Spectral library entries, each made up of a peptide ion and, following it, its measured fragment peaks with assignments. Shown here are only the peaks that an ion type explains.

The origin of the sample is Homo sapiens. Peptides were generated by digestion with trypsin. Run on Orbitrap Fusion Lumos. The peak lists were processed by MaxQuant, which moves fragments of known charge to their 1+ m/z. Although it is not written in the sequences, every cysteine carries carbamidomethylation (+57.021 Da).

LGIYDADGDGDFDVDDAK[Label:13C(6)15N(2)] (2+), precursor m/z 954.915
136.076 26 immonium Y
171.113 5 b2
226.164 15 y2
279.098 17 int. YD
284.197 44 b3
392.181 7 int. IYD
456.219 39 y4
465.165 7 int. YDAD
555.287 21 y5
670.311 10 y6
813.319 8 y15^2
817.381 20 y7
989.431 53 y9
1104.458 20 y10
1161.480 89 y11
1276.508 77 y12
1347.541 100 y13
1462.571 94 y14
1625.627 37 y15
Probability correct: 99%

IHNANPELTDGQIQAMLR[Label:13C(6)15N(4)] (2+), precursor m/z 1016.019
110.071 2 immonium H
223.156 4 a2
251.150 27 b2
365.193 12 b3
436.231 13 b4
437.188 4 int. HNAN
522.278 5 a5
533.249 5 b5-17
550.274 26 b5
628.347 2 y5
776.369 2 b7
926.514 19 y8
1041.542 7 y9
1105.535 2 b10
1142.588 17 y10
1255.674 10 y11
1384.715 4 y12
1481.768 97 y13
1595.814 15 y14
1666.849 14 y15
1780.890 28 y16
1917.953 14 y17
2031.037 100 parent
Probability correct: 99%

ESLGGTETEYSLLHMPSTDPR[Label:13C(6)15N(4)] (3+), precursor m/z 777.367
185.127 4 y1
199.071 6 b2-18
217.082 5 b2
282.180 100 y2
312.155 9 b3-18
369.177 4 b4-18
401.167 3 int. PSTD
527.246 4 b6-18
682.339 14 y6
813.380 8 y7
893.421 9 y15^2
950.438 12 y8
1063.523 5 y9
1263.629 2 y11
1426.706 4 y12
1656.792 10 y14
1814.828 4 b17-18
1832.839 5 b17
1886.879 5 y16
1943.905 14 y17
1982.915 5 y18-18
2000.925 36 y18
2114.010 5 y19
Probability correct: 99%